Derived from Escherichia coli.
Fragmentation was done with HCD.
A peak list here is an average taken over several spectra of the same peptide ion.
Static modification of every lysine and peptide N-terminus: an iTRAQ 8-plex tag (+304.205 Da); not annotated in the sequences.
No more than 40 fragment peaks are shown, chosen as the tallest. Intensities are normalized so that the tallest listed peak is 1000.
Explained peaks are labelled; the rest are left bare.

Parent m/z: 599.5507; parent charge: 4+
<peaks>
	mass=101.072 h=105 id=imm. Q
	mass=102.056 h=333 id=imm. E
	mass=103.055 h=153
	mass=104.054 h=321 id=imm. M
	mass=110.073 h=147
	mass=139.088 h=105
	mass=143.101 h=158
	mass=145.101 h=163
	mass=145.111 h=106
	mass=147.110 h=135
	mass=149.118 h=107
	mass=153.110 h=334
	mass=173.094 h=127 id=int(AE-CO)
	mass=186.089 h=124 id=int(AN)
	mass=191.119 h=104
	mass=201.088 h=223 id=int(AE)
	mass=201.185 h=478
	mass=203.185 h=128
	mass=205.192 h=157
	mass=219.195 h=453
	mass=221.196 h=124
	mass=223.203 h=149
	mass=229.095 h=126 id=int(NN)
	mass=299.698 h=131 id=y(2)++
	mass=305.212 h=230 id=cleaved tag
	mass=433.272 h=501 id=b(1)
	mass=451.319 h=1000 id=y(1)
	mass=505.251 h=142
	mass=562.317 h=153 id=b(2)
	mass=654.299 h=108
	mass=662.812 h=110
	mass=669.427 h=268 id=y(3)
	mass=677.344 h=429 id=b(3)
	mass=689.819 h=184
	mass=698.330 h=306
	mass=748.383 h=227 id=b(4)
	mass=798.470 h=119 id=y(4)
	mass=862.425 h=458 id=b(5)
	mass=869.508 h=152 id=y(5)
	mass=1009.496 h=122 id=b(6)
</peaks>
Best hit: QEDANFSNNAMAEAFK
Confidence in the match: secure
Protein: Small ribosomal subunit protein bS1 (rpsA, P0AG67)
Residues: 537-552
Residues the ladder does not order: S7-M11